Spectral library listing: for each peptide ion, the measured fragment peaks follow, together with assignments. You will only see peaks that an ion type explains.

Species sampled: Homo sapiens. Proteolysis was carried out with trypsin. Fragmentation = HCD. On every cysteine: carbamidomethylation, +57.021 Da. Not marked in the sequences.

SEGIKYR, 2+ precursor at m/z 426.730
> [136.0755,438] = Y immonium
> [175.1182,2532] = y1
> [189.0868,4541] = a2
> [217.0815,3066] = b2
> [274.1021,1494] = b3
> [318.6935,4893] = y5²⁺
> [338.1812,2164] = y2
> [374.2100,2534] = y6-H2O²⁺
> [383.2155,615] = y6²⁺
> [466.2738,4333] = y3
> [579.3613,496] = y4
> [619.3535,593] = y5-NH3
> [636.3817,10000] = y5
Conf.: high, 99%